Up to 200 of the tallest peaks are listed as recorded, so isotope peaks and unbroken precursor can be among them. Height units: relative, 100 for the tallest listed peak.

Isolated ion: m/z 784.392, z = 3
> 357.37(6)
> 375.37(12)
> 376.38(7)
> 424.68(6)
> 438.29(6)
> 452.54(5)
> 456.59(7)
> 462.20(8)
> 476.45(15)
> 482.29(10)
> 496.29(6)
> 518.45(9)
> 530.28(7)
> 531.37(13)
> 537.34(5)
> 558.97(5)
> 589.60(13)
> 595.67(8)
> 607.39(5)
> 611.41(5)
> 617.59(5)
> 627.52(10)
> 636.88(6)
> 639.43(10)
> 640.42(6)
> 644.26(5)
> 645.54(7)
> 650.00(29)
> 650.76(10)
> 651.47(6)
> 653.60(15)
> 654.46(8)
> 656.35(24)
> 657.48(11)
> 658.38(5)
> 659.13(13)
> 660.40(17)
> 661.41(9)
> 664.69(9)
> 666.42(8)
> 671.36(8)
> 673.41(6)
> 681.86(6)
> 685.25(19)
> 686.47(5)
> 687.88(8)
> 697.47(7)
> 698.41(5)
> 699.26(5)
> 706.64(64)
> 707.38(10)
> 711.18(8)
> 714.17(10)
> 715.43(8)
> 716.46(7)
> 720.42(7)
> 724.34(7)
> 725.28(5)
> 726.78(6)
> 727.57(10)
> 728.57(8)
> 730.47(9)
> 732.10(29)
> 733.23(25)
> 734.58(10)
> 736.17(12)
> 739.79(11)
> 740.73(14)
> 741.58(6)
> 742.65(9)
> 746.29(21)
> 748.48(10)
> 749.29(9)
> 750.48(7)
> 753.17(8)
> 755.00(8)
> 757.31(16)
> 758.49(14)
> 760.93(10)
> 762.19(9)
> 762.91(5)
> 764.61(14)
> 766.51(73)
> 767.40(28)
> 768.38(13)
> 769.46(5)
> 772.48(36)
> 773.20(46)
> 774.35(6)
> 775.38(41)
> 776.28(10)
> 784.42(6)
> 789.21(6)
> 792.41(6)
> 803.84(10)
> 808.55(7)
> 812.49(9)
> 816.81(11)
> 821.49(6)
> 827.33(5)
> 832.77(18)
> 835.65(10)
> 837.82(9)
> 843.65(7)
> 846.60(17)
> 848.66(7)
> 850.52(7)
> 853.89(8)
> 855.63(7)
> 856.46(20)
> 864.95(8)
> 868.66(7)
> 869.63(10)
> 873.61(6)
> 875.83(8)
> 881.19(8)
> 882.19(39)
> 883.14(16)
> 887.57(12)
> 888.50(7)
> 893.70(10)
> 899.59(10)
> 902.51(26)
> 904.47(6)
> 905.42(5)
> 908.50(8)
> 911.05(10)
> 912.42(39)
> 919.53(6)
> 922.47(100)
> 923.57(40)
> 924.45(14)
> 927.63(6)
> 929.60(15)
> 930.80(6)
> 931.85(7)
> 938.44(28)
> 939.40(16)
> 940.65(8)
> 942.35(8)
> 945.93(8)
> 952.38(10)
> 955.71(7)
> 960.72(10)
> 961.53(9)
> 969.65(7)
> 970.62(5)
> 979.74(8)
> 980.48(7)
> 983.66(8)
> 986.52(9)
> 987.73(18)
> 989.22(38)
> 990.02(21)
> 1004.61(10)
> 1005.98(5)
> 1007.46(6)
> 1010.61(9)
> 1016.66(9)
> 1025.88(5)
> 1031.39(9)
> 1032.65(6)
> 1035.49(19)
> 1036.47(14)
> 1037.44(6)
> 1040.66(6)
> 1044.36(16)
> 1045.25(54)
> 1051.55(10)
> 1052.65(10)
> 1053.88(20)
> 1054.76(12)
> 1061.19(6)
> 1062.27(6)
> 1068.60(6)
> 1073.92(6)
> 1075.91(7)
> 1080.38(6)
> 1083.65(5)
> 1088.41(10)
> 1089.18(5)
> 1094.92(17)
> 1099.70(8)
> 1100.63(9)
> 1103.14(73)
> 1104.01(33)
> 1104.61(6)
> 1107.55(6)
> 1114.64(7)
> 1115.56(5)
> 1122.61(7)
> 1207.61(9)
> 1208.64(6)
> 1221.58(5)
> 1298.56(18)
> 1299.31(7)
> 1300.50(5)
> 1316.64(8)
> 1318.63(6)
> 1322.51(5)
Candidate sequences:
1. ASSDAVNEIVNDTLFDALTEVK, 0.99
Modified residues: none | Molecular formula: C101H163N25O39 | Calculated mass: 2350.1540 Da | Bond coverage: 13 of 21 | Measured neutral mass: 2350.154 Da | Residues whose order the peaks leave open: A1-A5, E8-V10, D12-T13, E20-V21
Peak labels: 375.37 [y3]; 476.45 [y4]; 531.37 [b6]; 660.40 [y6]; 661.41 [y6 isotope]; 706.64 [b14-H2O^2]; 715.43 [b14^2]; 757.31 [b8-NH3 or y7-H2O]; 775.38 [y7]; 776.28 [y7 isotope]; 846.60 [b16^2]; 853.89 [y15^2]; 882.19 [b17^2]; 911.05 [y16^2]; 922.47 [y8]; 923.57 [y8 isotope]; 938.44 [b18^2]; 960.72 [y17^2]; 986.52 [b10]; 989.22 [b19^2]; 1035.49 [y9]; 1036.47 [y9 isotope]; 1100.63 [b11]; 1103.14 [b21^2]; 1316.64 [b13]

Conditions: The study covers Bathymodiolus thermophilus and Bathymodiolus azoricus. Protein digestion was performed with trypsin. The fragment scans are low resolution (about ±0.5 m/z).